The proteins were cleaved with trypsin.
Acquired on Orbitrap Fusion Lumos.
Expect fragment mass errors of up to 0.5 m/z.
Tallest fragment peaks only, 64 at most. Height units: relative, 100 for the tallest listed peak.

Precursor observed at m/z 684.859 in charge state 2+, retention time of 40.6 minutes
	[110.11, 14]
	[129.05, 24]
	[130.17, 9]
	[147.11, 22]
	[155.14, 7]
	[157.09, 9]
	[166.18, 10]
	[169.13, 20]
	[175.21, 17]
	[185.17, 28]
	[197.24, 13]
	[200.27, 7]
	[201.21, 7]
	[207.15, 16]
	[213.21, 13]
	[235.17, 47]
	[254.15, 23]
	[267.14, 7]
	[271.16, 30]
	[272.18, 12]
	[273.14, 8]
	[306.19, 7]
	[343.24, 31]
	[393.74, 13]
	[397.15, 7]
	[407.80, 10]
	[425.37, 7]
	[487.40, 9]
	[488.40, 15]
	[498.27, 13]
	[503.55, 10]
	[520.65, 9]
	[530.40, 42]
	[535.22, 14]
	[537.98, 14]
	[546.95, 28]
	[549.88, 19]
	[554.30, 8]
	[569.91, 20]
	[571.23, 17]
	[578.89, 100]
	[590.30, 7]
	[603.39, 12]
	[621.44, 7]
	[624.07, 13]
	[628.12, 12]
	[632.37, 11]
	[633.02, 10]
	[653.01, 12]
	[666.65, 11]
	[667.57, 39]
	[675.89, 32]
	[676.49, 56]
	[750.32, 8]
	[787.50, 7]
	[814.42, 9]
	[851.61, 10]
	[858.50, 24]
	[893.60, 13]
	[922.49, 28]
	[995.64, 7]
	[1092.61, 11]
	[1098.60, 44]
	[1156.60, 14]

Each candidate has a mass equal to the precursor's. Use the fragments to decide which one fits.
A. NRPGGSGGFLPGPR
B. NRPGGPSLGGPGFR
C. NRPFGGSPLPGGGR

B, i.e. NRPGGPSLGGPGFR.

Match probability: 0.99
Peak assignments: 1098.60 y(12) | 675.89 p-H2O(2+) | 271.16 b(2) | 254.15 b(2)-NH3 | 549.88 y(12)(2+) | 175.21 y(1) | 893.60 b(10) | 628.12 y(13)(2+) | 157.09 y(1)-H2O | 425.37 b(4) | 590.30 y(6) | 397.15 a(4)